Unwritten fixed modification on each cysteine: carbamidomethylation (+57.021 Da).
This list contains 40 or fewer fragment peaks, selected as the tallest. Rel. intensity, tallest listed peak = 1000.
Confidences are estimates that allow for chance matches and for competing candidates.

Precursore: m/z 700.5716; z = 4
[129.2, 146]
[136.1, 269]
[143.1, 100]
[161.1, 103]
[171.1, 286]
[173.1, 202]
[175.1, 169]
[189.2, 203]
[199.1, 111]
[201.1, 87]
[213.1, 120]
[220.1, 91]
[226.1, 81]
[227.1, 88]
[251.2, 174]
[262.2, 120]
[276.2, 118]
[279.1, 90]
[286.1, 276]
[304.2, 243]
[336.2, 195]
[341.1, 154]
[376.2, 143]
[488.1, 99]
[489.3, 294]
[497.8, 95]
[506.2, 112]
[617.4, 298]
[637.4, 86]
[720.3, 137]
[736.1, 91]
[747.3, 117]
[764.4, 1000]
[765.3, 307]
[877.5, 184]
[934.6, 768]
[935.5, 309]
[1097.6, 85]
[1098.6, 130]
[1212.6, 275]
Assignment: KAEFAGHGWDADEIPDPQDPATFER
Probability correct: 0.90
Could also be: none found
Molecular formula: C124H175N33O42
Error: +0.0 ppm
Explained intensity: 26%
Backbone bonds with an ion: 6 of 24
Species: Mycolicibacterium smegmatis
Measured neutral mass: 2798.257 Da
Fragment matches: 175.1 [y1 +R], 304.2 [y2 +E], 226.1 [y3 2+ +F], 720.3 [y6 +PAT], 1098.6 [y19 2+], 764.4 [b14 2+], 286.1 [y2-H2O]

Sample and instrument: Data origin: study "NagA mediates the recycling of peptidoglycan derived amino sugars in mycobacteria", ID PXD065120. The sample material stems from Mycolicibacterium smegmatis. Experimental condition: material: whole cells; medium: Middlebrook 7H9; time: mid-exponential phase (OD600 0.8); genotype: wild type. Peptides were generated by digestion with trypsin. Note that the instrument was Orbitrap Fusion. Low-resolution MS/MS; allow 0.5 m/z on fragment masses.